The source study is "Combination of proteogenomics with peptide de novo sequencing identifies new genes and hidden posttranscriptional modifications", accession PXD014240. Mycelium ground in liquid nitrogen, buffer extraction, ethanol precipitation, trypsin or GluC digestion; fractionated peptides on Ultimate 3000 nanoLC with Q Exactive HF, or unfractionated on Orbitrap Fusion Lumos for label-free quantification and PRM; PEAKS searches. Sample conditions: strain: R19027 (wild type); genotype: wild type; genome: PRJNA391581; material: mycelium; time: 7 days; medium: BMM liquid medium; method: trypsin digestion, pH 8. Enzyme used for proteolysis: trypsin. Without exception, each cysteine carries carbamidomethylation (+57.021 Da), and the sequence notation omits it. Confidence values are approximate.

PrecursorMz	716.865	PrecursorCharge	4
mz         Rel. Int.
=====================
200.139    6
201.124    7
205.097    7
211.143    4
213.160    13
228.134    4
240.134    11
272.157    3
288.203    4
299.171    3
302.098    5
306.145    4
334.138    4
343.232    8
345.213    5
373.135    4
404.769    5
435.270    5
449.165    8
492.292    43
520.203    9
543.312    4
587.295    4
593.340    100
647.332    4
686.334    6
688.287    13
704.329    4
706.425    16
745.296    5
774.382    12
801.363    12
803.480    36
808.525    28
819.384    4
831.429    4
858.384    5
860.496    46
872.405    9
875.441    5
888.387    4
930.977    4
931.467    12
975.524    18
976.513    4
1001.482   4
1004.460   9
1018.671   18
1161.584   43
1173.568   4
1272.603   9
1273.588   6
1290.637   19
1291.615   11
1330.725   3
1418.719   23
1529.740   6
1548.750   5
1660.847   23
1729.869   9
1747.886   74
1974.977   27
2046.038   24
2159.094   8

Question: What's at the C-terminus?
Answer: Arginine, symbol R.

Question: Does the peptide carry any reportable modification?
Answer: No, nothing to report.

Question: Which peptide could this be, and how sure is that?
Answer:
1. SVFGEDALANLSIEKEGEDGPITGFLR	0.99

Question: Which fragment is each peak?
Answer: 200.139 (NL-CO internal), 201.124 (LS internal), 205.097 (FG internal), 211.143 (PI internal), 228.134 (NL internal), 272.157 (ITG internal), 288.203 (y2), 299.171 (LAN internal), 302.098 (GED internal), 306.145 (TGF internal), 334.138 (FGE internal), 373.135 (GEDA internal), 435.270 (y3), 449.165 (FGED internal), 492.292 (y4), 593.340 (y5), 688.287 (b7-H2O), 706.425 (y6), 774.382 (y14(2+)), 801.363 (b8-H2O), 803.480 (y7), 819.384 (b8), 860.496 (y8), 872.405 (b9-H2O), 930.977 (y17(2+)), 975.524 (y9), 1004.460 (b10), 1161.584 (y11), 1272.603 (y12-H2O), 1273.588 (y12-NH3), 1290.637 (y12), 1418.719 (y13), 1529.740 (y14-H2O), 1660.847 (y15), 1729.869 (y16-H2O), 1747.886 (y16), 1974.977 (y18), 2046.038 (y19), 2159.094 (y20)

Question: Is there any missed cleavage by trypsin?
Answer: Total missed: 1 (after K15).

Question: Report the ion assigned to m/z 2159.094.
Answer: Ion y20 is the peak at m/z 2159.094: the last 20 residues (LANLSIEKEGEDGPITGFLR), charge 1+.